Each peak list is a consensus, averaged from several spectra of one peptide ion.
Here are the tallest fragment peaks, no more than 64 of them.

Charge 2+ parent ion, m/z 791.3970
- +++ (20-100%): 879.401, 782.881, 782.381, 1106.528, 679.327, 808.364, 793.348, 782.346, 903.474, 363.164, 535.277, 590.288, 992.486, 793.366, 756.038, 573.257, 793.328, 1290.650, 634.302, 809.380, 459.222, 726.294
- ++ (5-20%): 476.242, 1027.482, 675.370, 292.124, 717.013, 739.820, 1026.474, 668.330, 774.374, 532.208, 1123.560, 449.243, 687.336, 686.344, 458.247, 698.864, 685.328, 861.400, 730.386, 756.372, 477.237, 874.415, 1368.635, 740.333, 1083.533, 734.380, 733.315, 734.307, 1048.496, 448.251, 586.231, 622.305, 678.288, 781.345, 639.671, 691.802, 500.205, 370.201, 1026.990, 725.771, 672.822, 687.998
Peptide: QYAINLAEGSSSSVR
Estimated probability: 0.99
Intensity explained: 50% | Bond coverage: 10 of 14
Fragment assignments:
ion	m/z
y9	879.401
parent-NH3^2+	782.881
parent-H2O^2+	782.381
y11	1106.528
y7	679.327
y8	808.364
b3	363.164
y5	535.277
b5	590.288
y10	992.486
b5-NH3	573.257
y13	1290.650
y8 iso1	809.380
b4-NH3	459.222
b4	476.242
b2	292.124
b6-NH3	686.344
y9-H2O	861.400
y4	448.251
y6	622.305

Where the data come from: Sample origin: Zea mays. Which fragmentation method? CID.